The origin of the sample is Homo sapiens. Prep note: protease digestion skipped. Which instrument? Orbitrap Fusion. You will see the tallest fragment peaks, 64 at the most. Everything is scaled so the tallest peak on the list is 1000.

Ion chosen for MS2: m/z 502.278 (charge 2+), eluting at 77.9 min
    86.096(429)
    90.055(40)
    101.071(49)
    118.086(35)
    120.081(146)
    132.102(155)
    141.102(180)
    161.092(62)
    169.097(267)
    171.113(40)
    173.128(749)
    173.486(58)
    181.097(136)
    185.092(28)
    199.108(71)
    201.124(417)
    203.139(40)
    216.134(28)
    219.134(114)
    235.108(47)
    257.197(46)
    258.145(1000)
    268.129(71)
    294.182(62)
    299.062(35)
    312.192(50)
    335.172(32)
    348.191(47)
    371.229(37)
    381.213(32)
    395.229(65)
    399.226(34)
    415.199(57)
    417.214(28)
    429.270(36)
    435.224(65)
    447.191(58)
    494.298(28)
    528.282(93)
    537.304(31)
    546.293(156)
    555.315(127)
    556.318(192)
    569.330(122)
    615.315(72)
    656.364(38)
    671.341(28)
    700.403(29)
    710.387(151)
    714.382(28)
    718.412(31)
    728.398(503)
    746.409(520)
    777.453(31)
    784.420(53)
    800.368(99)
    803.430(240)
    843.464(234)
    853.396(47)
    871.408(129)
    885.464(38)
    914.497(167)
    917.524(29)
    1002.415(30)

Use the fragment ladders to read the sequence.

The precursor sits at m/z 502.278 with charge 2+, so the neutral mass is 1002.541 Da.

With water plus a proton (19.018) as the starting point, the y ladder from the C-terminus reads:
y1 90.055: +71.037 = A
y2 161.092: +71.037 = A
y3 258.145: +97.053 = P
y4 371.229: +113.084 = L/I
y6 569.330: +198.101 = a gap, perhaps P + T
y7 656.364: +87.034 = S
y8 803.430: +147.066 = F
From the last y ion to the intact peptide (MH+): 200.12 = a gap, perhaps L/I + S, or T + V

b series | from N-terminus | start H+ (1.007):
b2 201.124: +200.117 = a gap, perhaps L/I + S, or T + V
b3 348.191: +147.067 = F
b4 435.224: +87.033 = S
b? 746.409: +311.185 = unidentified residues
b? 843.464: +97.055 = P
b? 914.497: +71.033 = A
MH+ - H2O - last b ion: 71.04 = A

These steps get as far as (200.117 Da)FS(198.101 Da)LPAA, leaving the gaps open. Mass does not tell L from I, so L stands for either.

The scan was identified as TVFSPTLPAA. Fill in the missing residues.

- TV: calculated 200.116, observed 200.117
- PT: calculated 198.100, observed 198.101
The whole peptide comes to 1002.539 Da, against 1002.541 measured.

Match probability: 99%
Peaks accounted for: 86.096 -> L/I immonium | 90.055 -> y(1) | 120.081 -> F immonium | 141.102 -> internal-PA-CO | 161.092 -> y(2) | 169.097 -> internal-PA | 171.113 -> internal-PT-CO | 173.128 -> a(2) | 181.097 -> internal-PT-H2O | 185.092 -> internal-SP | 199.108 -> internal-PT | 201.124 -> b(2) | 235.108 -> internal-FS | 258.145 -> y(3) | 294.182 -> internal-PTL-H2O | 312.192 -> internal-PTL | 348.191 -> b(3) | 371.229 -> y(4) | 399.226 -> internal-SPTL | 417.214 -> b(4)-H2O | 435.224 -> b(4) | 569.330 -> y(6) | 615.315 -> b(6)-H2O | 656.364 -> y(7) | 718.412 -> a(7) | 728.398 -> b(7)-H2O | 746.409 -> b(7) | 803.430 -> y(8) | 843.464 -> b(8) | 914.497 -> b(9)